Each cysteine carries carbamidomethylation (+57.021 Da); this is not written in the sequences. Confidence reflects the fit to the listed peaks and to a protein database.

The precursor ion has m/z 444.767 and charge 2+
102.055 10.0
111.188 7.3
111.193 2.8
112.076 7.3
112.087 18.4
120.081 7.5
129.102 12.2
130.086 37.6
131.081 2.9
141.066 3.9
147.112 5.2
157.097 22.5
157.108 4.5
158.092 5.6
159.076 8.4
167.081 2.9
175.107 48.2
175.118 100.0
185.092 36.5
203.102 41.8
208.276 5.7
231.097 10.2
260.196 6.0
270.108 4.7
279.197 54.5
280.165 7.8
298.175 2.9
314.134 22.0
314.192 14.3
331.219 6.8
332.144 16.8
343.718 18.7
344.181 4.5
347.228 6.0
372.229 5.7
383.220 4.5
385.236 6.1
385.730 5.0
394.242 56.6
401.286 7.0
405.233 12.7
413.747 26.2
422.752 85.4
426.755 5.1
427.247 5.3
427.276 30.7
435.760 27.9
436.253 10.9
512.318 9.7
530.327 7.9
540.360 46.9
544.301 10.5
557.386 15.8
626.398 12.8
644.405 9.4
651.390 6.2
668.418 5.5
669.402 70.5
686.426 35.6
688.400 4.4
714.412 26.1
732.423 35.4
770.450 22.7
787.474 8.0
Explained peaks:
- 175.118: y1 +R
- 331.219: y2 +R
- 557.386: y4 +LI
- 279.197: y4^2
- 686.426: y5 +E
- 343.718: y5^2
- 787.474: y6 +T
- 394.242: y6^2
- 203.102: b2 +TT
- 332.144: b3 +E
- 714.412: b6 +LIR
- 157.108: y1-H2O
- 158.092: y1-NH3
- 314.192: y2-NH3
- 427.276: y3-NH3
- 540.360: y4-NH3
- 668.418: y5-H2O
- 669.402: y5-NH3
- 770.450: y6-NH3
- 385.236: y6-H2O^2
- 385.730: y6-NH3^2
- 185.092: b2-H2O
- 314.134: b3-H2O
- 175.107: a2
- 435.760: p-H2O^2
- 436.253: p-NH3^2
- 231.097: TE internal
- 344.181: TEL internal
- 512.318: ELIR internal
- 102.055: immonium E
- 112.087: immonium R-NH3
Best candidate: TTELIRR (prob. 0.98)
Formula: C37H69N13O12
Cleavages seen: 5 of 6
From protein: Transcription factor A, mitochondrial (TFAM, Q00059)
Precursor neutral mass: 887.519 Da

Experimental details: The sample originates from Homo sapiens. Sample details: material: right atrium biopsy; clinical group: mitral valve regurgitation; fraction: 2. For digestion, trypsin was used. Fragment spectra were generated by HCD and measured on Q Exactive.